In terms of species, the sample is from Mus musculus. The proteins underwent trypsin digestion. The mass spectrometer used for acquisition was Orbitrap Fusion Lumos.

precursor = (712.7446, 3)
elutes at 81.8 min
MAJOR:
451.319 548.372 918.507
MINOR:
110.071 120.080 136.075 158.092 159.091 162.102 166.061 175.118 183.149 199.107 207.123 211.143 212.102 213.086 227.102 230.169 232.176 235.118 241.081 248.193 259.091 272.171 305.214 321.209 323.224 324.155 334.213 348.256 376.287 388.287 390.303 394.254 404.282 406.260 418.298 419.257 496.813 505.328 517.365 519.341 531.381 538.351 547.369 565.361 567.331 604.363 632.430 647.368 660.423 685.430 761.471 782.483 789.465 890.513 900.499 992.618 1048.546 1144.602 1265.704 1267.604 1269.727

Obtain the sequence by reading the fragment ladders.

The 3+ precursor at m/z 712.7446 corresponds to a neutral mass of 2135.212 Da.

y series (read from the C-terminus; start 19.018, water plus a proton):
y1 451.319: +432.301 = K(+304.21)
y2 548.372: +97.053 = P
y3 685.430: +137.058 = H
y4 782.483: +97.053 = P
y6 992.618: +210.135 = a mass that would fit L/I + P
Between the last y ion and the whole peptide (MH+): 1143.60 = an unread stretch

Beginning at a proton (1.007), read the b ions from the N-terminus:
b1 418.298: +417.291 = L/I with the terminal +304.21
b2 531.381: +113.083 = L/I
b3 660.423: +129.042 = E
b4 789.465: +129.042 = E
b5 918.507: +129.042 = E
b7 1144.602: +226.095 = a mass that would fit E + P

Result: [+304.2071]-LLEEE(226.095 Da)(210.135 Da)PHPK[+304.2071], incomplete where a mass is shown. L is written for L/I.

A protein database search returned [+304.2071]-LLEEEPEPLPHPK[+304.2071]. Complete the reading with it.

226.095: PE, 226.095 by calculation
210.135: PL, 210.137 by calculation
Total: 2135.212 Da calculated, 2135.212 Da from the precursor.

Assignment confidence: very high
Peaks accounted for: 110.071 Imm-H | 183.149 internal-PL-CO | 199.107 internal-EP-CO | 207.123 internal-PH-CO | 211.143 internal-PL | 227.102 internal-EP | 235.118 internal-PH | 241.081 internal-EE-H2O | 259.091 internal-EE | 305.214 whole tag | 324.155 internal-PEP | 390.303 a1 | 418.298 b1 | 451.319 y1 | 496.813 y6^2+ | 531.381 b2 | 548.372 y2 | 632.430 a3 | 660.423 b3 | 685.430 y3 | 761.471 a4 | 782.483 y4 | 789.465 b4 | 890.513 a5 | 900.499 b5-H2O | 918.507 b5 | 992.618 y6 | 1144.602 b7